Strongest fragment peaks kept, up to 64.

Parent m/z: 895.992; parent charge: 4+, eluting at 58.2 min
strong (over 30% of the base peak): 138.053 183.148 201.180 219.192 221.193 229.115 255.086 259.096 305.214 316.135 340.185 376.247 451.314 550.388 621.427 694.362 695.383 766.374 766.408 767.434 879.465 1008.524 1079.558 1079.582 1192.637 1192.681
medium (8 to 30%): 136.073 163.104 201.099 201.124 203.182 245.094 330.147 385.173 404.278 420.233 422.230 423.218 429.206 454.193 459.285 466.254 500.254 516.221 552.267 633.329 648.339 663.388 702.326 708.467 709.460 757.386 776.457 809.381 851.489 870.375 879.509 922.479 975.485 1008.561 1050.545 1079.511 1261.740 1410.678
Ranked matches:
* (+304.21)-AFGDALEAIPM(+15.99)ALAENSGLQPIETLSAVK(+304.21), 90%
Modified residues: an iTRAQ 8-plex tag on the N-terminus, oxidation on M11 and an iTRAQ 8-plex tag on K29 | Calculated monoisotopic mass: 3579.9320 Da | Matched intensity: 28% | Bond coverage: 11 of 28 | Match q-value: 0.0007
Ions assigned:
340.185	internal PIE
376.247	b1
451.314	y1
500.254	internal PM(+15.99)ALA
550.388	y2
621.427	y3
708.467	y4
766.408	b5
851.489	a6
879.465	b6
1008.524	b7
1079.558	b8
1192.637	b9
1261.740	y9

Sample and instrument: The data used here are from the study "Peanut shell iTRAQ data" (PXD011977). Species sampled: Arachis hypogaea. The proteins were cleaved with trypsin. The mass spectrometer was TripleTOF 5600.